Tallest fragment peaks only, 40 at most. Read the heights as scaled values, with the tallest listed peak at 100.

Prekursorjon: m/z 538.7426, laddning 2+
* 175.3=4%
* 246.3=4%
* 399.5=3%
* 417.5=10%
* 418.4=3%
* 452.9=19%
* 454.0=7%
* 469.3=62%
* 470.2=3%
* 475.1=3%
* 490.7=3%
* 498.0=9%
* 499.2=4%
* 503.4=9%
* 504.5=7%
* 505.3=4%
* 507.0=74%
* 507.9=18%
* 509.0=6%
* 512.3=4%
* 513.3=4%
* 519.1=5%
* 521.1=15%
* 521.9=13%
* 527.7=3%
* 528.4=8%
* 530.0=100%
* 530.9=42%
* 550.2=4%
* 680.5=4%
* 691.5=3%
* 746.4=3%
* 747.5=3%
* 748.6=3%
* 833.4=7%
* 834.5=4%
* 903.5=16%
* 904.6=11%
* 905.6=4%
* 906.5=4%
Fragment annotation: y1 (175.3), y2 (246.3), y7 (746.4), y9²⁺ (452.9), p-H2O²⁺ (530.0)
Leading candidate: DGGTSC(+57.02)VGPAR
ID confidence: 0.70
Could also be: GADSSHTM(+15.99)RV (0.10)
Another sequence also explains some of the peaks.

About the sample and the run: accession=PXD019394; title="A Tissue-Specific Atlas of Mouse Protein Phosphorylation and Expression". In terms of species, the sample is from Mus musculus. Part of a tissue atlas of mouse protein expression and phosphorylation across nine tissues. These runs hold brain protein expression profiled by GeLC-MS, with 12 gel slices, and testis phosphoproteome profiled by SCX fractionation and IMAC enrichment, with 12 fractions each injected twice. Sample details: run type: fraction series; material: brain; extract: whole proteome, in-gel tryptic digest; fraction: 12. Protein cleavage by trypsin. Which instrument and fragmentation? LTQ Orbitrap and CID. The fragment scans are low resolution (about ±0.5 m/z).